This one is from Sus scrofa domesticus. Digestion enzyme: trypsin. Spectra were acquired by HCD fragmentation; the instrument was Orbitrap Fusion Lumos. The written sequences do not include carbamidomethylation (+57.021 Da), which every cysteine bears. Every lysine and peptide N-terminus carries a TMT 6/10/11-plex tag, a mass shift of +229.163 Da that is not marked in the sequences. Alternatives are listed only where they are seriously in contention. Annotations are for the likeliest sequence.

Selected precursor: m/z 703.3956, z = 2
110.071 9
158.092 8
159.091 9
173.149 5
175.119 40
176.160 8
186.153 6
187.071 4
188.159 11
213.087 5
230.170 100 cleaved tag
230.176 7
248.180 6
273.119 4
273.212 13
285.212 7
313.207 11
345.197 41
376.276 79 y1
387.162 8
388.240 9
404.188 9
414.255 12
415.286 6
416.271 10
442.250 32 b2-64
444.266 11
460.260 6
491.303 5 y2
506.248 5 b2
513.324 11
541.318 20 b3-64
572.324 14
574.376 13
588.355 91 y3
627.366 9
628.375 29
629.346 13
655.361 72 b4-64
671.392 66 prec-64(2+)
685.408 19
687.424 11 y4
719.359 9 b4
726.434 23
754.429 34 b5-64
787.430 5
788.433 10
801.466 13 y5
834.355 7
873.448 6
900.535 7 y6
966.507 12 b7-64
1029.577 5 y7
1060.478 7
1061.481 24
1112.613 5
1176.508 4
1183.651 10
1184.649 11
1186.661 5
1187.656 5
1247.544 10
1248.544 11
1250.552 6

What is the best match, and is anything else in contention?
{"M(ox)EVNVPDK": "90%"}
Another precursor seems to contribute: DVQGWGENDR/2 at m/z 702.84, with 175.119: y1; 404.188: y3; 444.266: b2; 572.324: b3; 629.346: b4; 1060.478: y9